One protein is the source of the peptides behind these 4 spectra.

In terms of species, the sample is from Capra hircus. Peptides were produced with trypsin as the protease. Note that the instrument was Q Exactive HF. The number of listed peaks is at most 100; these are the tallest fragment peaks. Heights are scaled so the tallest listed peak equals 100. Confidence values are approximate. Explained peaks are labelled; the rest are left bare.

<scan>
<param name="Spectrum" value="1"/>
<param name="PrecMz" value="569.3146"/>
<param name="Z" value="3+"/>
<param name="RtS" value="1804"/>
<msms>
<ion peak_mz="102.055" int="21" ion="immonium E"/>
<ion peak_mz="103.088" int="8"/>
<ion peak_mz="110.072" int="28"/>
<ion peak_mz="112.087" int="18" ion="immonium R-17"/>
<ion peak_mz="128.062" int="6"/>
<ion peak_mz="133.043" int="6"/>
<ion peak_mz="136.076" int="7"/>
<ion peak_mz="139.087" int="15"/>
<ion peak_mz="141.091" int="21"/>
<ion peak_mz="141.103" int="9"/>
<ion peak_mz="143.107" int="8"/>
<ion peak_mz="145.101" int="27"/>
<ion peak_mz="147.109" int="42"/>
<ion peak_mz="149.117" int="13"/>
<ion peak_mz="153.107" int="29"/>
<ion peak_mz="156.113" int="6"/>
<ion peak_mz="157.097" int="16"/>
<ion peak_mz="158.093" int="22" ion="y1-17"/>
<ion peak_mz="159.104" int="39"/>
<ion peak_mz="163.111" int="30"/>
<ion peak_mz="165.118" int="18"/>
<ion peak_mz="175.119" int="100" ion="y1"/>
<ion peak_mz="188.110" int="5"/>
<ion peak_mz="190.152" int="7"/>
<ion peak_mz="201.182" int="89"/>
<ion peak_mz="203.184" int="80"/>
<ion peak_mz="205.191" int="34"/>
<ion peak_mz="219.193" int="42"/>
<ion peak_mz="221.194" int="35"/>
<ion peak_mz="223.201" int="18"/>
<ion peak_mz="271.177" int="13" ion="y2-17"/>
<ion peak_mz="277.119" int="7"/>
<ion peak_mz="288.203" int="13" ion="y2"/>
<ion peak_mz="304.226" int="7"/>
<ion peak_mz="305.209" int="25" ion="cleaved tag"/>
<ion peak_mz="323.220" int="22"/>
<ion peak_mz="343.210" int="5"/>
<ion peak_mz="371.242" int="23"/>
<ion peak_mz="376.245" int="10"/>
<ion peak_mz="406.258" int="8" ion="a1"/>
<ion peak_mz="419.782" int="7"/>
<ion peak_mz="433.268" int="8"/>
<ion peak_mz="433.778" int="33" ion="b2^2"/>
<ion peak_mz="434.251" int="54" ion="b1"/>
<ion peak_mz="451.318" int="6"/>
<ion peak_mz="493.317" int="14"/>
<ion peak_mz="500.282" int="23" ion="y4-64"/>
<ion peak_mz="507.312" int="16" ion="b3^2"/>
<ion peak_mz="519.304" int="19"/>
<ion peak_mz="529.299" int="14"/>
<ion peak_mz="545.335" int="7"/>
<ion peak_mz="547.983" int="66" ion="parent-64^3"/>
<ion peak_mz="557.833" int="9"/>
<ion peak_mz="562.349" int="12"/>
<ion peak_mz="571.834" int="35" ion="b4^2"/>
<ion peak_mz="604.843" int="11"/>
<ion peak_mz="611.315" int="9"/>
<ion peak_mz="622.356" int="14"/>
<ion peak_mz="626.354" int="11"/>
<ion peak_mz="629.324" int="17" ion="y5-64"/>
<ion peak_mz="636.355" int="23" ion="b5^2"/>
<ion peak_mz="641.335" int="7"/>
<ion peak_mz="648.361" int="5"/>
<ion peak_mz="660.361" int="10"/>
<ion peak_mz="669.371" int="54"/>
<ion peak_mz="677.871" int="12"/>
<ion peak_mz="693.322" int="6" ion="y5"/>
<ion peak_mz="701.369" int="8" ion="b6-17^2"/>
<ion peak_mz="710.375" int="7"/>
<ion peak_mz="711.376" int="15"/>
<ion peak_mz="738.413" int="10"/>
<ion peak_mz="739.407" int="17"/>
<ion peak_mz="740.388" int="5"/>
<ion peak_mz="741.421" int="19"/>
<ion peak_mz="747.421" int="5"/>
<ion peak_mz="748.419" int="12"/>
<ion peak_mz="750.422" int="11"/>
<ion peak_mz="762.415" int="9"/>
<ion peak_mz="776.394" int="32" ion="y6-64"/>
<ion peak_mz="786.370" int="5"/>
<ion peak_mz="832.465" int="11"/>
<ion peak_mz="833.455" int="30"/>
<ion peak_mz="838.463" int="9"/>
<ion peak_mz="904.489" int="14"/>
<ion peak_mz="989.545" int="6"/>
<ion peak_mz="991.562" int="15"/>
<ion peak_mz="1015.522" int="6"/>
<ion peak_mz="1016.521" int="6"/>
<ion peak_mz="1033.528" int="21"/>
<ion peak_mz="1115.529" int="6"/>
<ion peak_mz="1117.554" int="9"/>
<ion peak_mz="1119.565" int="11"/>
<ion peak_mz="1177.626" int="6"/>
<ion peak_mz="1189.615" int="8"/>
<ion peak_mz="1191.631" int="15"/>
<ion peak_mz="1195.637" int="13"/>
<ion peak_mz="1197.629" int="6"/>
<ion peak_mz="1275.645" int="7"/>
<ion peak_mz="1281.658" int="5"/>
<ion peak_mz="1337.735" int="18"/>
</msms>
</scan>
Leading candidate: [+304.2054]-EK[+304.2054]FEEM[+15.9949]IR
Probability: 0.99

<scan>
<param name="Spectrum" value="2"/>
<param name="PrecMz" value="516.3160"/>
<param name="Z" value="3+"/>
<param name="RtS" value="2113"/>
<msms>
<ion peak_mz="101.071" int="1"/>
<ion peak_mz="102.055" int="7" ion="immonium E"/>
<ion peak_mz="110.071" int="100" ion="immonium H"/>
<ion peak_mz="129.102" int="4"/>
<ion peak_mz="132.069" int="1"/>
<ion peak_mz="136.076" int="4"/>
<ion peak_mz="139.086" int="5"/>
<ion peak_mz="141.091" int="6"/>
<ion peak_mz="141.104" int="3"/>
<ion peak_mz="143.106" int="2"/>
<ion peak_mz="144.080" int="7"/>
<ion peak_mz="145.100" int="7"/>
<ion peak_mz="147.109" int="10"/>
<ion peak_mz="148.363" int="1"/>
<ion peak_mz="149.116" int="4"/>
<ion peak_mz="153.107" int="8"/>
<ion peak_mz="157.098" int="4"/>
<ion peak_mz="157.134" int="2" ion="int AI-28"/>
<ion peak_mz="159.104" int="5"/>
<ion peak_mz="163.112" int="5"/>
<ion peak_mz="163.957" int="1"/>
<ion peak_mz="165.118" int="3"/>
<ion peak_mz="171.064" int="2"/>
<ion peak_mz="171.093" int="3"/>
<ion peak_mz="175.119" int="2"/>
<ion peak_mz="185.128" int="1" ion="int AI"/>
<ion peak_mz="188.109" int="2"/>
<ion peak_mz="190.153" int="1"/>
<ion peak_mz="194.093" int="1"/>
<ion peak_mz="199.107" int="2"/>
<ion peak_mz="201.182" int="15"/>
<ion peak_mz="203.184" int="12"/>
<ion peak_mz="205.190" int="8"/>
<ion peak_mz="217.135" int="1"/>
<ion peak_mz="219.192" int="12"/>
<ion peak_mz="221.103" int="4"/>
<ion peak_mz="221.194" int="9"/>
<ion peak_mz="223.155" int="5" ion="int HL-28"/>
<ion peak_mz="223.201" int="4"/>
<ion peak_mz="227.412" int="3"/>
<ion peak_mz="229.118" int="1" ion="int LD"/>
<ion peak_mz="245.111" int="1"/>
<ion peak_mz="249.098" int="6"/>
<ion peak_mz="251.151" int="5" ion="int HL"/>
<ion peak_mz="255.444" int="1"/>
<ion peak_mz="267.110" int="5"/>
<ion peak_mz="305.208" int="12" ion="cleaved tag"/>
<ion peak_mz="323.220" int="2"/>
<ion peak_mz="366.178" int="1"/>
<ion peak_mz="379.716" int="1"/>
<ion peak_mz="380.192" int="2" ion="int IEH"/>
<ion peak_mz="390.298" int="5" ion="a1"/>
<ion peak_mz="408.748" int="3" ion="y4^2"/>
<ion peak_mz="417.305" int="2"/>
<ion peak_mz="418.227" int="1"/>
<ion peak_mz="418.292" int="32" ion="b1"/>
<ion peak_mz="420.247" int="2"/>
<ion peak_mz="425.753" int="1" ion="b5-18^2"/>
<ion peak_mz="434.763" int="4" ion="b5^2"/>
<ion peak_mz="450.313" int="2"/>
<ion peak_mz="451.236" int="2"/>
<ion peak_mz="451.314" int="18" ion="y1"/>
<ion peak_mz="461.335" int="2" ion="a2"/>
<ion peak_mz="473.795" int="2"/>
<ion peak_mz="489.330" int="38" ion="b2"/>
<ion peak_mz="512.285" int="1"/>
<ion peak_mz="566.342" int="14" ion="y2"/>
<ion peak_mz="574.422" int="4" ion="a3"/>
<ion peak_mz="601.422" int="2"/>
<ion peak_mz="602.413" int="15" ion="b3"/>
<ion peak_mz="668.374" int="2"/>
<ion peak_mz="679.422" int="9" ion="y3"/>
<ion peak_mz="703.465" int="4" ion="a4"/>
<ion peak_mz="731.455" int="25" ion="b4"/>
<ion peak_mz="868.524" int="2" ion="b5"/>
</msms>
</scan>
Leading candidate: [+304.2054]-IAIEHLDK[+304.2054]
Probability: 0.99

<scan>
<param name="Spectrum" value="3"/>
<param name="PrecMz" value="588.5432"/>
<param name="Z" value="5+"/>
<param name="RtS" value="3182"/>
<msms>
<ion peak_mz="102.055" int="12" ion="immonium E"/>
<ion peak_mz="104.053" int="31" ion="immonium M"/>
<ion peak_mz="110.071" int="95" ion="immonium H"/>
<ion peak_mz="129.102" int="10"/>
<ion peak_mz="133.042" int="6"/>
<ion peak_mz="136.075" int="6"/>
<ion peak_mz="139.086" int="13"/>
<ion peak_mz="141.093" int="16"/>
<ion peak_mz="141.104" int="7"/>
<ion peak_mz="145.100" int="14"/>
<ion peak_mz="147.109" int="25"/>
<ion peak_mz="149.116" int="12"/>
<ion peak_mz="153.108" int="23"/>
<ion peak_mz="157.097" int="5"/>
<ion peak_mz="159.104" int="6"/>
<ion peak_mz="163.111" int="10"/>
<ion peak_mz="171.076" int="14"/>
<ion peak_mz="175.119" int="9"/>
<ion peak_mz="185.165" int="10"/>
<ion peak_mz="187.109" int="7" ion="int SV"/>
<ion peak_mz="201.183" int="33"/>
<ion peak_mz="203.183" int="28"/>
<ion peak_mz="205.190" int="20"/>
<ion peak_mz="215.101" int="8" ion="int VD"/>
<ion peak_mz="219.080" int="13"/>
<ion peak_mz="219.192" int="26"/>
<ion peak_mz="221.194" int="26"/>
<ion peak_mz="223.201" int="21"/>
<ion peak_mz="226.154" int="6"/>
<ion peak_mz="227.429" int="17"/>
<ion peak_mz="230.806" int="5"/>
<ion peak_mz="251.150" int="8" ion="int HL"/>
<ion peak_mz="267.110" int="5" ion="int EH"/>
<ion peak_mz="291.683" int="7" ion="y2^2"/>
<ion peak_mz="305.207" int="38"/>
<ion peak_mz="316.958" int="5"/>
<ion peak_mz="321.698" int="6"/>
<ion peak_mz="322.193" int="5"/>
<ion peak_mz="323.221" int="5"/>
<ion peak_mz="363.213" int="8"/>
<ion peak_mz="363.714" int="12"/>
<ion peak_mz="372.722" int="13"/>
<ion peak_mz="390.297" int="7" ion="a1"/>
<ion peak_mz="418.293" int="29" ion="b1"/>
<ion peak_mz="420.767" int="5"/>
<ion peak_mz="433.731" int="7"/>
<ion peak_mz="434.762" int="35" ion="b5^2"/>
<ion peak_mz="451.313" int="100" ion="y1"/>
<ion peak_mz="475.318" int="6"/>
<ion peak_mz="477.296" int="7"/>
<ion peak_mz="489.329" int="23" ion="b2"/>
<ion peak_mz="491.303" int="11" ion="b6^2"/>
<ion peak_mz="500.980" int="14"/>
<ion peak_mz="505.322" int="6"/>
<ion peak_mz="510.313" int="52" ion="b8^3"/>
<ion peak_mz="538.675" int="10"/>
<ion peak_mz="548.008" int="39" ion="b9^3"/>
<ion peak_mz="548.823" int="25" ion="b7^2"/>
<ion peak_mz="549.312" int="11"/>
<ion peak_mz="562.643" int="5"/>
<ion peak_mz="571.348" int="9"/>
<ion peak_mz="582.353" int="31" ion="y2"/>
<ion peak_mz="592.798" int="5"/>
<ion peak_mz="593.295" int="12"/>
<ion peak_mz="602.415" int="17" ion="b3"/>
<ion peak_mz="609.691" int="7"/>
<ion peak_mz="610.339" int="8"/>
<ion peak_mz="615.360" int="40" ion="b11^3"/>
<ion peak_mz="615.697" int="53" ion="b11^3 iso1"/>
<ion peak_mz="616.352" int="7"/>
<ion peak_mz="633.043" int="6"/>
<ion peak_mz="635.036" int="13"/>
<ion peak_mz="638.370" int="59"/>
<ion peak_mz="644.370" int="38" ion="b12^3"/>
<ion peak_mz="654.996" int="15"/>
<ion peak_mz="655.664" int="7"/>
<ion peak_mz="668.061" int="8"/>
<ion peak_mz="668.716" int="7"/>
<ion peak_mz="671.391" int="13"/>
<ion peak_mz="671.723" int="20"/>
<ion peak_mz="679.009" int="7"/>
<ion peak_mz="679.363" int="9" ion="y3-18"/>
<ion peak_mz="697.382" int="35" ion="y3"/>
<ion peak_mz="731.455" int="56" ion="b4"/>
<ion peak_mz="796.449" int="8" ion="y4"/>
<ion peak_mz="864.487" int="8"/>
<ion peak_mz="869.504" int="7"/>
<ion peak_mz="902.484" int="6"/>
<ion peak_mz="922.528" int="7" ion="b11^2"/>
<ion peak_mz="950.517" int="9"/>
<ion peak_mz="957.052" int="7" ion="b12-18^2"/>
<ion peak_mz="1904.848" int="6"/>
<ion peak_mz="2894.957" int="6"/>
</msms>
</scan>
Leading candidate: [+304.2054]-IAIEHLDK[+304.2054]ISDSVLVDMK[+304.2054]
Probability: 0.99

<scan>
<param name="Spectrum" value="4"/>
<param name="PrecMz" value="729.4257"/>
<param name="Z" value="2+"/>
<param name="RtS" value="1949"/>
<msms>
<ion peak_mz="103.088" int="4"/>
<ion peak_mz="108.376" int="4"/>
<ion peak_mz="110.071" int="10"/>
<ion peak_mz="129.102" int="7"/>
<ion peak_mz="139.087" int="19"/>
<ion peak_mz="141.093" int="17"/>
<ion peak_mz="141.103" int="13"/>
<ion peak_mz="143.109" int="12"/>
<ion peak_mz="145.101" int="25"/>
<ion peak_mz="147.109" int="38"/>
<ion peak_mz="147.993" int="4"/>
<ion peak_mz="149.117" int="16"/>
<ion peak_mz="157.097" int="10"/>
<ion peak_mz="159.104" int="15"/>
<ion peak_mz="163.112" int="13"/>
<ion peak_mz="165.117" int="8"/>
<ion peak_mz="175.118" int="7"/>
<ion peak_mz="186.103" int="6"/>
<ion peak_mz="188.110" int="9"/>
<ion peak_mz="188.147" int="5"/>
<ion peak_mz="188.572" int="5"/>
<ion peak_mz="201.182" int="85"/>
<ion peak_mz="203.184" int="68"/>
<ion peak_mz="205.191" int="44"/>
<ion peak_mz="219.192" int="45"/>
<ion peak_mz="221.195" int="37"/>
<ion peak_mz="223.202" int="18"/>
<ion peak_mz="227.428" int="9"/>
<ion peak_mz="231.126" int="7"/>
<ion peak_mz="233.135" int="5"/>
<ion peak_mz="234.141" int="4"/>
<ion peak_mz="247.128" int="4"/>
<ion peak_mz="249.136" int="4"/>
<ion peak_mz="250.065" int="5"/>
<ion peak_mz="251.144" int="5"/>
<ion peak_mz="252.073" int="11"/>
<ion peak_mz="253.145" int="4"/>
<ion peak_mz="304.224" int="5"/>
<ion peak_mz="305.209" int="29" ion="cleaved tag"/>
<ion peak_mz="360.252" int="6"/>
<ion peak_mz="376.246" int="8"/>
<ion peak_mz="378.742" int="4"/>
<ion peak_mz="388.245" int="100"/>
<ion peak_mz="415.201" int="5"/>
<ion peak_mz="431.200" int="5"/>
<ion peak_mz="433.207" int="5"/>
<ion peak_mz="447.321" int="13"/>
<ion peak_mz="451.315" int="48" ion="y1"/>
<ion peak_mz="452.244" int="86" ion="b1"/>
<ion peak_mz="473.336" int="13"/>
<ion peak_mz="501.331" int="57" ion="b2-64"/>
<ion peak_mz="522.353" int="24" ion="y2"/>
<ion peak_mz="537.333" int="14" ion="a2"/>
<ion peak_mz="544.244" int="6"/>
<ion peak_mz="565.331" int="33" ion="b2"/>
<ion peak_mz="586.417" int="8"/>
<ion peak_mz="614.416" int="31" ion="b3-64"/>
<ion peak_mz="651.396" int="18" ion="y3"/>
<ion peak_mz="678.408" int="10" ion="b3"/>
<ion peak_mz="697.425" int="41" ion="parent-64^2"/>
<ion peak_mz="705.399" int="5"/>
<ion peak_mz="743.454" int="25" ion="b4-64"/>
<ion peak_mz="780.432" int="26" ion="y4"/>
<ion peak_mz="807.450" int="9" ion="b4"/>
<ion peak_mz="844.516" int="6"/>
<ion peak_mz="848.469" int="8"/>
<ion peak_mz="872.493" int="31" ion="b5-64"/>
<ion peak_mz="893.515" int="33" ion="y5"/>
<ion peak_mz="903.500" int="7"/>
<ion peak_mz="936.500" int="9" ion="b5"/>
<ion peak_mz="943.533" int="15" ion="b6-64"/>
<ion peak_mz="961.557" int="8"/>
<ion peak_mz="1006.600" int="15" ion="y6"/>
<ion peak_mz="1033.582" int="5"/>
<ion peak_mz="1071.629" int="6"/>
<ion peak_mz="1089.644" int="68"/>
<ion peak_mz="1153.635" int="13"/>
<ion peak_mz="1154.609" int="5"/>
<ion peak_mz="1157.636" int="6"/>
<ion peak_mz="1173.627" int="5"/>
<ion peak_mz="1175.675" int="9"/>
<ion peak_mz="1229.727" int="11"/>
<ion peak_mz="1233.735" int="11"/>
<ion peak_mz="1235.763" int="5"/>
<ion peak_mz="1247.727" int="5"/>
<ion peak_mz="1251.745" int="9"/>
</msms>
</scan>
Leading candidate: [+304.2054]-M[+15.9949]IIEEAK[+304.2054]
Probability: 0.99

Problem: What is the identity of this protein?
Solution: T-complex protein 1 subunit epsilon (CCT5, A0A452F3U3).

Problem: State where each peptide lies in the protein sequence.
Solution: IAIEHLDK (143-150), IAIEHLDKISDSVLVDMK (143-160), EKFEEMIR (283-290), MIIEEAK (393-399).

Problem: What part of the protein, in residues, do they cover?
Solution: Coverage = 33/541 residues = 6%.